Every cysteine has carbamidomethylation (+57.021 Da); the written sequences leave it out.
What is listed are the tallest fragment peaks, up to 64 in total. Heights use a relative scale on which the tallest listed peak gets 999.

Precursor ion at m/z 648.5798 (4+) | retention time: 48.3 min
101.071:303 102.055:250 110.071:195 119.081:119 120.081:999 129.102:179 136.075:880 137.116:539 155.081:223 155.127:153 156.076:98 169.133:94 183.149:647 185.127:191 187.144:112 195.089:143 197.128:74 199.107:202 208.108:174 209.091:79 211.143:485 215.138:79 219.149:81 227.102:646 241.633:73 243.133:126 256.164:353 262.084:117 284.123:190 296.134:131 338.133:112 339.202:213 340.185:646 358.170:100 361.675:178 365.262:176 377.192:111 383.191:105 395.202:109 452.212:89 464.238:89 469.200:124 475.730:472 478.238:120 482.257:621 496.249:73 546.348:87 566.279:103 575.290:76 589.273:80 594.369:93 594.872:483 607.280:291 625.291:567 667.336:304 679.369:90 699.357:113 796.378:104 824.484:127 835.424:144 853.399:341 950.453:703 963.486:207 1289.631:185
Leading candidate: GHTVTEPIQPLEPELPGEGQPEAR[Label:13C(6)15N(4)]
Probability: 0.99
Other contenders: none close
Modifications: a heavy SILAC label on R24
Theoretical neutral mass: 2590.2903 Da
Precursor mass error: -0.1 ppm
Share of listed intensity explained: 48%
Cleavages seen: 16 of 23
From protein: DNA-directed RNA polymerase I subunit RPA34 (POLR1G, O15446)
Residues: 431-454
Species: Homo sapiens
Observed mass: 2590.290 Da
Order not shown by the fragments: G1-H2, P10-E12, P13-L15, G19-Q20, P21-E22
Assigned peaks:
185.13: y1
256.16: y2
482.26: y4
241.63: y4 2+
667.34: y6
796.38: y7
853.40: y8
950.45: y9
475.73: y9 2+
1289.63: y12
195.09: b2
296.13: b3
395.20: b4
496.25: b5
625.29: b6
361.68: b7 2+
835.42: b8
963.49: b9
377.19: b4-H2O
478.24: b5-H2O
607.28: b6-H2O
284.12: PGE internal
339.20: PIQ internal
340.19: EPI internal
469.20: PGEGQ internal
566.28: PLEPE internal
101.07: imm. Q
102.06: imm. E
110.07: imm. H

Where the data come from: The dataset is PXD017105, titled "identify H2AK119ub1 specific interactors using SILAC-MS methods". Source species: Homo sapiens. Sample conditions: strain: HEK293T; material: nuclear extract pull-down; extract: mononucleosome pull-down, in-gel digest; bait: H2AK119ub1 mononucleosome and unmodified H2A mononucleosome mixed. Proteins were digested with trypsin. Instrument: Q Exactive (fragmentation by HCD).